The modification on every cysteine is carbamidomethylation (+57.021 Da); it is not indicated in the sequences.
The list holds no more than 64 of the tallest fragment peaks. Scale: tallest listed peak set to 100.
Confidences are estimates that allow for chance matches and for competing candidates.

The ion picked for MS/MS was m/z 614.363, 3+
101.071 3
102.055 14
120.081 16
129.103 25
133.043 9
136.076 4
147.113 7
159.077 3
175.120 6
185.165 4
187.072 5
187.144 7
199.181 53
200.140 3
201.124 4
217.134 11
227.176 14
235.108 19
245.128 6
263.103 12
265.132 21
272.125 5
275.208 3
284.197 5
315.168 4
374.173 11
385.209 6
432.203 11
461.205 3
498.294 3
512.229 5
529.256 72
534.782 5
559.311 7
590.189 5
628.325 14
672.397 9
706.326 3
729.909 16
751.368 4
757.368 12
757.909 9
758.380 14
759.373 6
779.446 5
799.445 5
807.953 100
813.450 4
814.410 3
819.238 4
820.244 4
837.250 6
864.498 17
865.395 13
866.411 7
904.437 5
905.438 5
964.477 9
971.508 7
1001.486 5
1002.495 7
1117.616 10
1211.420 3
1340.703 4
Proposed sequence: IIGVDLLPNRFEQAKK
Confidence: 99%
Molecular formula: C84H141N23O23
Cleavages seen: 8 of 15
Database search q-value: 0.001
Measured neutral mass: 1840.067 Da
Residues whose order the peaks leave open: P8-A14
Interpreted peaks:
* 101.071 = immonium Q
* 102.055 = immonium E
* 120.081 = immonium F
* 129.103 = y1-H2O
* 147.113 = y1
* 199.181 = a2
* 227.176 = b2
* 272.125 = internal GVD
* 275.208 = y2
* 284.197 = b3
* 385.209 = internal IGVD
* 498.294 = b5
* 559.311 = y9++
* 672.397 = y11++
* 729.909 = y12++
* 779.446 = y13++
* 799.445 = y14-NH3++
* 807.953 = y14++
* 864.498 = y15++
* 1117.616 = y9

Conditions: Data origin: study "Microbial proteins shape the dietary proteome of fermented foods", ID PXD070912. Sample conditions: material: tempeh; extract: SDS lysate, S-Trap tryptic peptides. Proteolysis was carried out with trypsin. The instrument was Orbitrap Exploris 480, and the fragmentation method was HCD.